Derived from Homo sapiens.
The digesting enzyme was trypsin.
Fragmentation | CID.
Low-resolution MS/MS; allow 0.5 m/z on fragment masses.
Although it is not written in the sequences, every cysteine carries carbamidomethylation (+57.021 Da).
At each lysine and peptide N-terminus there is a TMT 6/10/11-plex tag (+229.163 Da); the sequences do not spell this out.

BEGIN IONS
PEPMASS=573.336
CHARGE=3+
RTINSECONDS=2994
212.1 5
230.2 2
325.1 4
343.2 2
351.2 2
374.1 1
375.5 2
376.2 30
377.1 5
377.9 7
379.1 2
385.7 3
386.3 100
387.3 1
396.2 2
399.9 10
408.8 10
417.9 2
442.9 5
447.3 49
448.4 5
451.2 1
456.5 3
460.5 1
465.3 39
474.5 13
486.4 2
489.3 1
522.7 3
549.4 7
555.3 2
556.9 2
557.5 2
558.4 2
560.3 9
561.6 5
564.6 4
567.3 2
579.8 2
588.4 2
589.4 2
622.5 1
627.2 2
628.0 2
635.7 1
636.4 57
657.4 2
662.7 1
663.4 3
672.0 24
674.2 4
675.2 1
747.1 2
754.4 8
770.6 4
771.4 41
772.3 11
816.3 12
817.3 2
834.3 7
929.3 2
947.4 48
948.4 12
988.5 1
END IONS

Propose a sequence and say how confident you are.
#1 STMPTSLPNLAK: 0.99

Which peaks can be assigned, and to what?
376.2 y1 +K; 447.3 y2 +A; 560.3 y3 +L; 771.4 y5 +PN; 386.3 y5^2; 442.9 y6^2 +L; 834.3 b6; 417.9 b6^2; 947.4 b7 +L; 474.5 b7^2; 522.7 b8^2 +P; 579.8 b9^2 +N; 636.4 b10^2 +L; 672.0 b11^2 +A; 754.4 y5-NH3; 816.3 b6-H2O; 408.8 b6-H2O^2; 465.3 b7-H2O^2; 377.1 y1 M+1; 448.4 y2 M+1; 772.3 y5 M+1; 817.3 b6-H2O M+1; 948.4 b7 M+1